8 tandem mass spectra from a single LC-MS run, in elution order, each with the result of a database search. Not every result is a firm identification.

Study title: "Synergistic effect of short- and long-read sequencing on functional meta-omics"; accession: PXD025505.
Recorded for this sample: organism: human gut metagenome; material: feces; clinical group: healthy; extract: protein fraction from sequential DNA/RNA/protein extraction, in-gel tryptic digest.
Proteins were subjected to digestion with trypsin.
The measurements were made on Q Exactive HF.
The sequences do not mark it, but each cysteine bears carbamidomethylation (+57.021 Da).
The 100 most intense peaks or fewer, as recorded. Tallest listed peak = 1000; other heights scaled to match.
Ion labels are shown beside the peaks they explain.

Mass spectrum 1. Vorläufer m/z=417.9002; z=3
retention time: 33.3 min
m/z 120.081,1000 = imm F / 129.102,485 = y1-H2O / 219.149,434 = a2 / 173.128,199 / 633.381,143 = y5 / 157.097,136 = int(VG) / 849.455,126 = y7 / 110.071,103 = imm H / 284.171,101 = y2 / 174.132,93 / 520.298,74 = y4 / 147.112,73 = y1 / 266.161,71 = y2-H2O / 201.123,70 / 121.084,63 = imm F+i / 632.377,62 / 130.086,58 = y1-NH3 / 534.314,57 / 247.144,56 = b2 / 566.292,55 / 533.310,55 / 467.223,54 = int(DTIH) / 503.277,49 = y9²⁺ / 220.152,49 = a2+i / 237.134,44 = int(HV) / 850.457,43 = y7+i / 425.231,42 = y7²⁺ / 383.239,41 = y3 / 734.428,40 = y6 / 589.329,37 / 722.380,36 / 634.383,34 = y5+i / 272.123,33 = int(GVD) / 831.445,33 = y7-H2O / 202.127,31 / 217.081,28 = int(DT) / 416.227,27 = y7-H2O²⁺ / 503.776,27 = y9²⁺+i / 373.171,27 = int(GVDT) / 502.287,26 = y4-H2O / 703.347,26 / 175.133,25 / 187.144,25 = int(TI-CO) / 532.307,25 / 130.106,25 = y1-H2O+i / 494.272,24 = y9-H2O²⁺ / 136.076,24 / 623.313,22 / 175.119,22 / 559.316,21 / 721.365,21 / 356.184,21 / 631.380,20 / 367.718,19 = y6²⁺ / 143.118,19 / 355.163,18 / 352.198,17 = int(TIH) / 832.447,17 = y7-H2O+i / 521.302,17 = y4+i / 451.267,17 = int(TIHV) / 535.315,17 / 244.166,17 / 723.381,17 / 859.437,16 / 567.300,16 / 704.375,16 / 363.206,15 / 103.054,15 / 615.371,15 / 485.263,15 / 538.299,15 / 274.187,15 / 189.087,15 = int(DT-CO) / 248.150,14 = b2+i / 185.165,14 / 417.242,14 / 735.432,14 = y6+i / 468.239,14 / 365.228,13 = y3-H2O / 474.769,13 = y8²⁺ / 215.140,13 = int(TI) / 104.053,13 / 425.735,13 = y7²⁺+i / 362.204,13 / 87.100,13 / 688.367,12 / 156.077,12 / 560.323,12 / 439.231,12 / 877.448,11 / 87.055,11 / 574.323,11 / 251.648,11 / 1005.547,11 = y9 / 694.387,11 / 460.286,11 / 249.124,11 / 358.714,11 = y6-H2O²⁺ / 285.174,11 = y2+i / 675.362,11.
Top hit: FVGVDTIHVHK
Confidence: 0.99

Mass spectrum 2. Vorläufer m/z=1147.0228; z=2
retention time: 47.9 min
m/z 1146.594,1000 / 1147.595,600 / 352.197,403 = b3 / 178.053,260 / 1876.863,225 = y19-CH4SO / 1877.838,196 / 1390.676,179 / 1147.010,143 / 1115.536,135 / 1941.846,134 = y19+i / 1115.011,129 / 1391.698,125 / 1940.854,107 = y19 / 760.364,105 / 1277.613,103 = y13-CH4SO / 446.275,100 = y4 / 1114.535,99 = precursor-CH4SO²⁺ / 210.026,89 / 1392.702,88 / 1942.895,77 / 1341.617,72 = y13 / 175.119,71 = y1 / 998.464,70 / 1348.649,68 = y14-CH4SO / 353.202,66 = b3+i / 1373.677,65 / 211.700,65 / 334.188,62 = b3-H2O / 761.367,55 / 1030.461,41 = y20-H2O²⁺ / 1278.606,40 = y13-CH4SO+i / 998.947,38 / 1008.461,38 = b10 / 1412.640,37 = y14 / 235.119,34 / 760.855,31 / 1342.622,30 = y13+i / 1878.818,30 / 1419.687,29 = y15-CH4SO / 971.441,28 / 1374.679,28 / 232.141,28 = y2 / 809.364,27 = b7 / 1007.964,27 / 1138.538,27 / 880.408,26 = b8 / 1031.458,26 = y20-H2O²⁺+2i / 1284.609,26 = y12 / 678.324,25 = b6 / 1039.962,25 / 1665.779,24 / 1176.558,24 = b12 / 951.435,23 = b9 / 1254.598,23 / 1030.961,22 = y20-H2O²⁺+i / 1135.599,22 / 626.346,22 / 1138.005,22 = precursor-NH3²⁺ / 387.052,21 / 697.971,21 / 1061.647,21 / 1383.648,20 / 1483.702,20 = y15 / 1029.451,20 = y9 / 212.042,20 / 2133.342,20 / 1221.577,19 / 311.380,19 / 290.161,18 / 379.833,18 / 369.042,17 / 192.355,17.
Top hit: TLHPDNMAAGPASYGM(ox)TDTLGR as its M+1 isotope
Confidence: 0.99

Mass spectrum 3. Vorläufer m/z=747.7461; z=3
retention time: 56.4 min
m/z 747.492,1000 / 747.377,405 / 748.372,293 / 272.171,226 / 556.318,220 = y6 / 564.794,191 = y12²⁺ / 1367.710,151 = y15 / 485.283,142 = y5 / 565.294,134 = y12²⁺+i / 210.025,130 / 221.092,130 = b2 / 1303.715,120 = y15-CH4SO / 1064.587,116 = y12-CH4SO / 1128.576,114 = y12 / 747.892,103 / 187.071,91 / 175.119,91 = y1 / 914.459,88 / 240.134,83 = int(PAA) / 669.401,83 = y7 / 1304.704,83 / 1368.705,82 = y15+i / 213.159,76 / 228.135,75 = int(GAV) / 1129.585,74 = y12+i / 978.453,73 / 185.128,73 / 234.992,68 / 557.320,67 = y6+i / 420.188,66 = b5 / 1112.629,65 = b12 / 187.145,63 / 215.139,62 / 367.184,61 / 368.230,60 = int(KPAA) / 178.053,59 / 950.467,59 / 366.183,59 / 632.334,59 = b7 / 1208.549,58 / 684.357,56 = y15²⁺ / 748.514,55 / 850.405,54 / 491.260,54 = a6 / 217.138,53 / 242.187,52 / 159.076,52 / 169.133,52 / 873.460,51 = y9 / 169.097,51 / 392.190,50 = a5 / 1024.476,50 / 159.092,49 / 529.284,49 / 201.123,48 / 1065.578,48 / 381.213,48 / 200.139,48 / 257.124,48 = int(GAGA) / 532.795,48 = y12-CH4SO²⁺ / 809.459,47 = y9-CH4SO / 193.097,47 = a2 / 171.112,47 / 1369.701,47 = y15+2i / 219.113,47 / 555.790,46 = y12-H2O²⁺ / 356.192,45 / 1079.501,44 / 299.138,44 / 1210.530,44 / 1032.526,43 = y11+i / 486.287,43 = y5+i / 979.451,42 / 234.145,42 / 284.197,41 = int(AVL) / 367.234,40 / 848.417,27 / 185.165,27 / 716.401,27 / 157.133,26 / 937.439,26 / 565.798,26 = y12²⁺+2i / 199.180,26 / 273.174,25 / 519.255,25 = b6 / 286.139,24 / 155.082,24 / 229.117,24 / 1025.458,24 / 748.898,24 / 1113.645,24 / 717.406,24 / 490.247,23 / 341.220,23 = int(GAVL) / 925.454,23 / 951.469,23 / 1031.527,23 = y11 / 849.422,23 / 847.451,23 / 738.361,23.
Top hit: YGAGAVLLKPAAPGTGM(ox)IAGGPVR as its M+1 isotope
Confidence: 0.99

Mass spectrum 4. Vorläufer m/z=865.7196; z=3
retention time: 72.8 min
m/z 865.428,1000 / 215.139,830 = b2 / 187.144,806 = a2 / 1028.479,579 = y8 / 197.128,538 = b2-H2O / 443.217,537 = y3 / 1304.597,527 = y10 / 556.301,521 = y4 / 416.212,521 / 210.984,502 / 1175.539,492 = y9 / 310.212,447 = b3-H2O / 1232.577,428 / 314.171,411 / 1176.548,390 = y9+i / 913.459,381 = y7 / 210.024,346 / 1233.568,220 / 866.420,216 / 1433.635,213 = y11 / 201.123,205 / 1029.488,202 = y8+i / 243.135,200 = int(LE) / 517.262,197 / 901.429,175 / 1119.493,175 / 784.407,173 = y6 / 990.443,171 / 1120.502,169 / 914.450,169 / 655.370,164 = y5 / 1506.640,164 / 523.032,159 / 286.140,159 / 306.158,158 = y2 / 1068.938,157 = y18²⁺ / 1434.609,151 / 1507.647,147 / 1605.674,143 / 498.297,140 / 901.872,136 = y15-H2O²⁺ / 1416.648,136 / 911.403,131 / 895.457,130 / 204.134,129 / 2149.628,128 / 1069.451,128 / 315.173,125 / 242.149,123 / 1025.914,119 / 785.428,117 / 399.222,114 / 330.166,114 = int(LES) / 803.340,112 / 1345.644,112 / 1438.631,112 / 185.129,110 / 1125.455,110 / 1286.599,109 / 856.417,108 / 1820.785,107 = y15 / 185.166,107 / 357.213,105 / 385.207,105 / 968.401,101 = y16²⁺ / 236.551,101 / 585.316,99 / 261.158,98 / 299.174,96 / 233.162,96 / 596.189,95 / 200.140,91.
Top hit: ITLESNDTDGNEEFDEEVLHMR as its M+2 isotope
Confidence: 0.85
Could also be: ITLESNDTDGN(deam)EEFDEEVLHMR as its M+1 isotope (0.10)
The extra dalton could be deamidation or an isotope peak.

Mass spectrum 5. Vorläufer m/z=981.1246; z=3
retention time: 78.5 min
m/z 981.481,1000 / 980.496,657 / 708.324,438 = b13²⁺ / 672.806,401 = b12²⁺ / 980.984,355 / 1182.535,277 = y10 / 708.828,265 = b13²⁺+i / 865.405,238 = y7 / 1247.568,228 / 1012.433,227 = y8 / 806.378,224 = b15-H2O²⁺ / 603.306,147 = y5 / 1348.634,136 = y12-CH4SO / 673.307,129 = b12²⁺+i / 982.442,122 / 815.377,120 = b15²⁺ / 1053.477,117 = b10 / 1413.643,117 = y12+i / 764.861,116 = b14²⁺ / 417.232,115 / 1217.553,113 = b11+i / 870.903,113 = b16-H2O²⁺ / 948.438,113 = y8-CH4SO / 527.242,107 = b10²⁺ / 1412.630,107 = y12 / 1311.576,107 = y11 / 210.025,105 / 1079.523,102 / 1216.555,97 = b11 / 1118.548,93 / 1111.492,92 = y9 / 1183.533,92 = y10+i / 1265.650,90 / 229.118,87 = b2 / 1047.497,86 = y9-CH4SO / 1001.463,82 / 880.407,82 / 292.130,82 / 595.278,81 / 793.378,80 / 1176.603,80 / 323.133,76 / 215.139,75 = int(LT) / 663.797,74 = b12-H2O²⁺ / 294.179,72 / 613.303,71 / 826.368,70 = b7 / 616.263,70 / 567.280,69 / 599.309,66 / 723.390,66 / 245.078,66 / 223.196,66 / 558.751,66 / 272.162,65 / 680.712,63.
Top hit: IDHGHHEGVAYQALTEAVM(ox)FDDAIER as its M+1 isotope
Confidence: 0.99

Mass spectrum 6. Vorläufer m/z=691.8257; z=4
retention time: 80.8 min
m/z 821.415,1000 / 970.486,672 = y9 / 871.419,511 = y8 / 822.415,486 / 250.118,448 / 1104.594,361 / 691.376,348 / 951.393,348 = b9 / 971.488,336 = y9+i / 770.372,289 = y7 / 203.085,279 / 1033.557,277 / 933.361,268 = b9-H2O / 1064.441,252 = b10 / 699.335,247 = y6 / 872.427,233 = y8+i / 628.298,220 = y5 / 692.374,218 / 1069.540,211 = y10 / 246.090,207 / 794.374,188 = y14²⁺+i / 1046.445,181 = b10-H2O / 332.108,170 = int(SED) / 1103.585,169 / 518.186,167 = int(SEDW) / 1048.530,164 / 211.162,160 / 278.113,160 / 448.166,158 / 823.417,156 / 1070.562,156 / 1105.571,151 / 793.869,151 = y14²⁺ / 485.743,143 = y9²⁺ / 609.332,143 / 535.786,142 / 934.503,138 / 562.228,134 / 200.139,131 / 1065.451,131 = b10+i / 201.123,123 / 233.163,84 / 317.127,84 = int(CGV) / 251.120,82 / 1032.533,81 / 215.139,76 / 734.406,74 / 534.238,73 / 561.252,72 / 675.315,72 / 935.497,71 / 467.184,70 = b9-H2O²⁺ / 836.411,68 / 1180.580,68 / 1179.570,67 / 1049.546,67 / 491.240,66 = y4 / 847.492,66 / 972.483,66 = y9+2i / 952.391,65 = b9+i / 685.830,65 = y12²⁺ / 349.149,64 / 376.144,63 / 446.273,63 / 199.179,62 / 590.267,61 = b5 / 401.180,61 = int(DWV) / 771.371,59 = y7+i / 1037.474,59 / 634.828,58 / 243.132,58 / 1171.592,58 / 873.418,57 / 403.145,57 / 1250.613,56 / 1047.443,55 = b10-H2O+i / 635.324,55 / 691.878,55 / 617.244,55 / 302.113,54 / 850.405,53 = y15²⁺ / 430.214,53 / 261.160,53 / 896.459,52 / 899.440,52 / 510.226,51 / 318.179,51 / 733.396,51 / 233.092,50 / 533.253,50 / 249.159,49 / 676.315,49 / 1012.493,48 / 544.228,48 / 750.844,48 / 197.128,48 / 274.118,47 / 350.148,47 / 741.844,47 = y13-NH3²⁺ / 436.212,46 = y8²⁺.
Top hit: TGFHFCGGSLISEDWVVTAAHCGVR as its M+1 isotope
Confidence: 0.99

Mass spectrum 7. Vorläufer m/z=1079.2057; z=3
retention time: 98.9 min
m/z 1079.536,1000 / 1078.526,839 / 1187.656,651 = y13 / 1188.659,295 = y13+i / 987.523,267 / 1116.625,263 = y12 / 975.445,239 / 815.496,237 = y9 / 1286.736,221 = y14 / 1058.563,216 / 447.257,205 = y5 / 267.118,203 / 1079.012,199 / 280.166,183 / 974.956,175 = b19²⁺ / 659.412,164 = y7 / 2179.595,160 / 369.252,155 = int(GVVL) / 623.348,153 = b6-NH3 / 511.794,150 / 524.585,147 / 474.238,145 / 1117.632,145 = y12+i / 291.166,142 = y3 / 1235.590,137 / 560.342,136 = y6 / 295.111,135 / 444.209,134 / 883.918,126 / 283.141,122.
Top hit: DSKPVLNGADASNYEAMNAVATEAGVVLGVSGK as its M+1 isotope
Confidence: 0.60
Could also be: DSKPVLN(deam)GADASNYEAMNAVATEAGVVLGVSGK (0.20)
The extra dalton could be deamidation or an isotope peak.

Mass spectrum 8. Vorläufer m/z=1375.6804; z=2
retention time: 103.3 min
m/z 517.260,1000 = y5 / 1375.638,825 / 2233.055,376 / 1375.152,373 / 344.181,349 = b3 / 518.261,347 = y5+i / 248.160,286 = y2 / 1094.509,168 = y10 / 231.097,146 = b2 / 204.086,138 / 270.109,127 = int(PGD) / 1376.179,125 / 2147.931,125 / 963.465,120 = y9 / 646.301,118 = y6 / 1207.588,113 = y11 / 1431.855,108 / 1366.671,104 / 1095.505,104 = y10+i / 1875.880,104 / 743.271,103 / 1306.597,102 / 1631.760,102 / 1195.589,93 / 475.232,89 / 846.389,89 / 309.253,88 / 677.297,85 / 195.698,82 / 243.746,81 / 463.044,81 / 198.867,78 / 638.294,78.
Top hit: TELMQASLDQSVTHLMGLFEPGDTK as its M+2 isotope
Confidence: 0.85
Could also be: TELMQASLDQ(deam)SVTHLMGLFEPGDTK as its M+1 isotope (0.05)
The extra dalton could be deamidation or an isotope peak.